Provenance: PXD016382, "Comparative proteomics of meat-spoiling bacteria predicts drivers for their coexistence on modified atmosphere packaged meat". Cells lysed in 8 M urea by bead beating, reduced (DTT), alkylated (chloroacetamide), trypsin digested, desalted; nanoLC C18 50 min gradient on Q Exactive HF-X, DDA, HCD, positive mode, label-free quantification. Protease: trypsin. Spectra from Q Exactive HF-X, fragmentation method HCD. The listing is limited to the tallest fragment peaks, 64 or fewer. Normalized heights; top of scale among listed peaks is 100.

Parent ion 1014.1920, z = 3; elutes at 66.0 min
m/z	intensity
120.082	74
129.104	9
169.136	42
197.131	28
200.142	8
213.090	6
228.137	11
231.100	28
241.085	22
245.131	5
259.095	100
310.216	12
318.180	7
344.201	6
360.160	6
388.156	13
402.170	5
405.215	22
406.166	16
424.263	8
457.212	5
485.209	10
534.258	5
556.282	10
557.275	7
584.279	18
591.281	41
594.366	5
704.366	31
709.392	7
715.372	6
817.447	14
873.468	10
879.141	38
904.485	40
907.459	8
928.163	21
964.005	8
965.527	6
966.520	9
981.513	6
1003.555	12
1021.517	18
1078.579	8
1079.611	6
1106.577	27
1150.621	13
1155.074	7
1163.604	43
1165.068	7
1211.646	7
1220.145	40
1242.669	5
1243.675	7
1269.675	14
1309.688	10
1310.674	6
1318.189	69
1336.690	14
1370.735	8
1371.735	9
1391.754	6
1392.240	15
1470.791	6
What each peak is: 120.082 Imm-F, 129.104 y1-H2O+, 169.136 int(PV-CO), 197.131 int(PV), 200.142 int(LN-CO), 228.137 int(LN), 231.100 a2+, 241.085 b2-H2O+, 245.131 int(FP), 259.095 b2+, 310.216 int(PVL), 318.180 y4+, 344.201 int(FPV), 388.156 b3-H2O+, 405.215 y5+, 406.166 b3+, 424.263 int(PVLN), 485.209 b4-H2O+, 534.258 y6+, 584.279 b5-H2O+, 591.281 y7+, 594.366 int(PVLNGI), 704.366 y8+, 715.372 b6+, 817.447 y9+, 879.141 y26+++, 904.485 y10+, 907.459 y18++, 928.163 y27+++, 964.005 y19++, 981.513 b9-H2O+, 1003.555 y11+, 1021.517 y20++, 1106.577 y22++, 1150.621 y12+, 1155.074 y23-NH3++, 1163.604 y23++, 1220.145 y24++, 1269.675 y25++, 1309.688 y26-NH3++, 1318.189 y26++, 1336.690 y14+, 1391.754 y27++
Best candidate: EEFPVLNGIDLSFDKGEFVSILGESGGGK
Certainty: confident
Could also be: n/a
Elemental formula: C137H210N32O46; Share of listed intensity explained: 86%; Cleavages seen: 19 of 28